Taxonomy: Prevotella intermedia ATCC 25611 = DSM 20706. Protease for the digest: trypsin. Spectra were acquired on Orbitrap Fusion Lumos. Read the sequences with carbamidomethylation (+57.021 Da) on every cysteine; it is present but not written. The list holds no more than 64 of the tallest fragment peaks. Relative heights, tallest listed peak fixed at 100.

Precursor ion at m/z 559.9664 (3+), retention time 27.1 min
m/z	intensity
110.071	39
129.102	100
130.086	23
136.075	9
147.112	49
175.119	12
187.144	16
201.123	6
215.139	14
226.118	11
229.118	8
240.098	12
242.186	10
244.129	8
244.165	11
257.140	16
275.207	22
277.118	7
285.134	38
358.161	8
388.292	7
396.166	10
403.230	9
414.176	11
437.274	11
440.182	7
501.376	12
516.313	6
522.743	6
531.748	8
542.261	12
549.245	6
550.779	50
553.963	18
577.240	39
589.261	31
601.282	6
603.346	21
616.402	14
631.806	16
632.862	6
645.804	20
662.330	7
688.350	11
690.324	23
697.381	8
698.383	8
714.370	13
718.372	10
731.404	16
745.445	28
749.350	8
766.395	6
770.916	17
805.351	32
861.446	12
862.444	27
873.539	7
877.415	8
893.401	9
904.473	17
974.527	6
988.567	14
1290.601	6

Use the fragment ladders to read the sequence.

The precursor ion (m/z 559.9664, charge 3+) has a neutral mass of 1676.877 Da.

The y ladder begins at 19.018 (water plus a proton) and is read from the C-terminus:
y1 147.112: +128.094 = K
y2 275.207: +128.095 = K
y3 388.292: +113.085 = L/I
y4 501.376: +113.084 = L/I
y5 616.402: +115.026 = D
y6 745.445: +129.043 = E
y7 873.539: +128.094 = K
y8 988.567: +115.028 = D
MH+ - last y ion: 689.32 = a gap that this step does not resolve

b ions, from the N-terminus, starting at a proton (1.007):
b2 285.134: +284.127 = a gap consistent with F + H
b3 414.176: +129.042 = E
b4 577.240: +163.064 = Y
b5 690.324: +113.084 = L/I
b6 805.351: +115.027 = D
b(n) 1290.601: +485.250 = a gap that this step does not resolve
Step from the last b ion to MH+ less water: 369.27 = a gap that this step does not resolve

What the steps support is <gap 284.127>EYLDKEDLLKK; they leave the rest open. I and L are not distinguished.

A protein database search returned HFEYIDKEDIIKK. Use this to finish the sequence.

284.127 = HF (calculated 284.127)
Its calculated mass is 1676.877 Da, and the precursor gives 1676.877.

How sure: 99%
Explained peaks:
110.07 immonium H
129.10 y1-H2O+
130.09 y1-NH3+
136.08 immonium Y
147.11 y1+
201.12 internal ID-CO
229.12 internal ID
242.19 internal IK
244.13 internal DK
257.14 a2+
275.21 y2+
277.12 internal FE
285.13 b2+
358.16 internal EDI
388.29 y3+
396.17 b3-H2O+
414.18 b3+
437.27 y7++
440.18 internal FEY
501.38 y4+
522.74 b8-H2O++
531.75 b8++
549.25 a4+
553.96 precursor-H2O+++
577.24 b4+
589.26 b9++
616.40 y5+
632.86 y10++
645.80 b10++
662.33 a5+
690.32 b5+
697.38 y11++
745.45 y6+
766.40 b12++
770.92 y12++
805.35 b6+
873.54 y7+
988.57 y8+
1290.60 b10+